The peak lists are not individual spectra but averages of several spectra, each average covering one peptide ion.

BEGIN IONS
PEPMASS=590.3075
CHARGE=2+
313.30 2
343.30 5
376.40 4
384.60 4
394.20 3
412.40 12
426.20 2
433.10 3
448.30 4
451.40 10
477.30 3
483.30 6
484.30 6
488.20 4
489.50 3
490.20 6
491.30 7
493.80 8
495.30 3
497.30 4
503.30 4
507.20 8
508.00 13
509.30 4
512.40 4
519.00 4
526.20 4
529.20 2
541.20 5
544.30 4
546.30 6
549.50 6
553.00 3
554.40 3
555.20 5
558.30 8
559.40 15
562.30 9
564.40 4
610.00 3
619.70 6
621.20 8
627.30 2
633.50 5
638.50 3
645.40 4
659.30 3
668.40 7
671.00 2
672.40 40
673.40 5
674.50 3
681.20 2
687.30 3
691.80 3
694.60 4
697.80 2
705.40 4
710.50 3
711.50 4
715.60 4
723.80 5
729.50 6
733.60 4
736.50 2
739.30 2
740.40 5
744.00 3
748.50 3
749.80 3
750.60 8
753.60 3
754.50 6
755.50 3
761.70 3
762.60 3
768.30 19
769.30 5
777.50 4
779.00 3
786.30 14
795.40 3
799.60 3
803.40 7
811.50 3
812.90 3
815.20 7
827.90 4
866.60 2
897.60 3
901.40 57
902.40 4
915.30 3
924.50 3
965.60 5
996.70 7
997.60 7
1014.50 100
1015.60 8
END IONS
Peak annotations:
* 508.00 = y(4)+
* 768.30 = y(6)+
* 924.50 = y(8)+
* 412.40 = b(5)+
* 559.40 = b(6)+
* 672.40 = b(7)+
* 786.30 = b(8)+
* 901.40 = b(9)+
* 1014.50 = b(10)+
* 541.20 = b(6)-H2O+
* 673.40 = b(7)+ 13C
* 902.40 = b(9)+ 13C
* 1015.60 = b(10)+ 13C
Possible identities:
1. VGVGVM(ox)LNDLF: confident, 99%
Modifications: oxidation on M6; Theoretical neutral mass: 1178.6005 Da; Explained intensity: 44%; Backbone bonds with an ion: 7 of 10; Organism: Escherichia coli

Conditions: Sample organism: Escherichia coli. Spectra were acquired by CID fragmentation. Fragment tolerance: 0.5 m/z.